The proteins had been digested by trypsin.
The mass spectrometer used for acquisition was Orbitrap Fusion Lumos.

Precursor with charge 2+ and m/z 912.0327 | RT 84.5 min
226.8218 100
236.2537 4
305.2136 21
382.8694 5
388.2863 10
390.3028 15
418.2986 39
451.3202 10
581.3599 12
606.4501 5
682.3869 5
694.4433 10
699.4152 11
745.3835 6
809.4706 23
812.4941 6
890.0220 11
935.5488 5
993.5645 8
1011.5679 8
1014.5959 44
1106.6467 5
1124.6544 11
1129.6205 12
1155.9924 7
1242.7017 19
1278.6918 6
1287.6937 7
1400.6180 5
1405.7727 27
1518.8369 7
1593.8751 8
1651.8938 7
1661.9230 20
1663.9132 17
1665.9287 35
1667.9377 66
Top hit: (+304.21)-LYLDTTLPLTVNR, high
PTMs: a TMTpro tag on the N-terminus; Monoisotopic mass: 1822.0525 Da; Intensity explained: 44%; Cleavages seen: 6 of 12; Residues the ladder does not order: P8-R13
Ion assignments:
* 1014.5959 = y9
* 418.2986 = b1
* 1405.7727 = y12
* 809.4706 = b4
* 305.2136 = whole tag
* 1242.7017 = y11
* 390.3028 = a1
* 1129.6205 = y10
* 581.3599 = b2
* 699.4152 = y6
* 1124.6544 = b7
* 694.4433 = b3
* 1011.5679 = b6
* 993.5645 = b6-H2O
* 812.4941 = y7
* 1106.6467 = b7-H2O
* 682.3869 = y6-NH3